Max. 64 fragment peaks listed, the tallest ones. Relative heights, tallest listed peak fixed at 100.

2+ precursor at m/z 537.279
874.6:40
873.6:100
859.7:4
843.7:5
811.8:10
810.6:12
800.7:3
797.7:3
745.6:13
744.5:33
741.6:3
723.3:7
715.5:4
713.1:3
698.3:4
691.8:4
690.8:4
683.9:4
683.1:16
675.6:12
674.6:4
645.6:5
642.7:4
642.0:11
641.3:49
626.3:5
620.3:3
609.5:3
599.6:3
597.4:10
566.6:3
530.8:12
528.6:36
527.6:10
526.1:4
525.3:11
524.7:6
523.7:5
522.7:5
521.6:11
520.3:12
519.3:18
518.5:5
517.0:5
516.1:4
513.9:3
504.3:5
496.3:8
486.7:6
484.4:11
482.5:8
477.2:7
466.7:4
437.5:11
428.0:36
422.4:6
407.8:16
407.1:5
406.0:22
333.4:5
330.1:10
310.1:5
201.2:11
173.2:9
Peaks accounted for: 333.4 y3 | 496.3 y4 | 597.4 y5 | 744.5 y6 | 873.6 y7 | 437.5 y7²⁺ | 201.2 b2 | 330.1 b3 | 741.6 b6 | 173.2 a2 | 528.6 prec-H2O²⁺ | 745.6 y6 13C | 874.6 y7 13C
Sequence: SLEFTYSVK
Probability correct: 0.98
Bond coverage: 5 of 8
Measured neutral mass: 1072.543 Da
Residues whose order the peaks leave open: S1-L2, S7-K9

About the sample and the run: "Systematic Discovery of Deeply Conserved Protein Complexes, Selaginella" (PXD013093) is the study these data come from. The sample under study is from Selaginella moellendorffii. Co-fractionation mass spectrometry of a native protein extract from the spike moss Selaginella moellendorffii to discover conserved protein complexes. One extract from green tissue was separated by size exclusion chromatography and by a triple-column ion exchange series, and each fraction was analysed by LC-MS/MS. Recorded for this sample: run type: fraction series; material: green tissue; extract: native protein extract, size exclusion chromatography; fraction: SEC fraction 06. Protease: trypsin. Instrument | Orbitrap Fusion Lumos. MS2 resolution: low (0.5 m/z tolerance).